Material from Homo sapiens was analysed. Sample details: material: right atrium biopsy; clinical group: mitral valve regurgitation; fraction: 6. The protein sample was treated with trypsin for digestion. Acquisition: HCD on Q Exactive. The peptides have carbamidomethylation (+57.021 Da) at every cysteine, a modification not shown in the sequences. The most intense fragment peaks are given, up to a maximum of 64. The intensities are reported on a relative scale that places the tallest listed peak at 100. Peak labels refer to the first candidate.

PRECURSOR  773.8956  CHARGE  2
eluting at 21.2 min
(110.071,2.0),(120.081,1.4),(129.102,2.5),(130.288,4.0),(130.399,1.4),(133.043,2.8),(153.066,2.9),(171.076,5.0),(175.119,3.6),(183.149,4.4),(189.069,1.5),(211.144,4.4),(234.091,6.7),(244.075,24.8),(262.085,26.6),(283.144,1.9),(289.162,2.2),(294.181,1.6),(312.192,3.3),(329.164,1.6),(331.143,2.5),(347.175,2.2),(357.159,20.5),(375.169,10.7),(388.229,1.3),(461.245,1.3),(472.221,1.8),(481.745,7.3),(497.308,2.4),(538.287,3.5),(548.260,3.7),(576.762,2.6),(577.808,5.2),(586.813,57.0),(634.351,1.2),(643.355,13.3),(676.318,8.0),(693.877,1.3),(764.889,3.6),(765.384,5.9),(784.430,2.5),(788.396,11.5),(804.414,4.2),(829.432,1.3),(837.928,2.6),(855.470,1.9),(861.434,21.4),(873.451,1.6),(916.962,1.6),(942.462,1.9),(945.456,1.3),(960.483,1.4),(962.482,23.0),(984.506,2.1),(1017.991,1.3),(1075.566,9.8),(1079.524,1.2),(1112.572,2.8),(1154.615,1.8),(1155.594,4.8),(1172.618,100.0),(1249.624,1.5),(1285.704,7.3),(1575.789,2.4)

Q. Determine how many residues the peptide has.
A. The peptide is 13 residues long.

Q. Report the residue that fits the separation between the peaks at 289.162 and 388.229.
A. They sit 99.067 apart, and that matches valine (V) (residue mass 99.068).

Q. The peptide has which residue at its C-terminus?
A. Arginine (R).

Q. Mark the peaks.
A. 133.043 [a1], 175.119 [y1], 183.149 [int LP-CO], 211.144 [int LP], 234.091 [a2], 244.075 [b2-H2O], 262.085 [b2], 289.162 [y2], 294.181 [int TLP-H2O], 312.192 [int TLP], 347.175 [a3], 357.159 [b3-H2O], 375.169 [b3], 388.229 [y3], 472.221 [b4], 481.745 [y8++], 497.308 [int PLTGK], 538.287 [y9++], 548.260 [y4], 577.808 [y10-H2O++], 586.813 [y10++], 634.351 [y11-H2O++], 643.355 [y11++], 676.318 [y5], 693.877 [y12++], 764.889 [precursor-H2O++], 765.384 [precursor-NH3++], 804.414 [y6], 861.434 [y7], 945.456 [y8-NH3], 962.482 [y8], 1075.566 [y9], 1154.615 [y10-H2O], 1155.594 [y10-NH3], 1172.618 [y10], 1285.704 [y11]

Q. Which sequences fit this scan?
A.
#1 CTLPLTGKQCVNR - very high, 99%

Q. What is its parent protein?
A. Succinyl-CoA:3-ketoacid coenzyme A transferase 1, mitochondrial (OXCT1, P55809), residues 456 to 468.

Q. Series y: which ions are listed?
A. y1, y2, y3, y4, y5, y6, y7, y8, y9, y10, y11 and y12.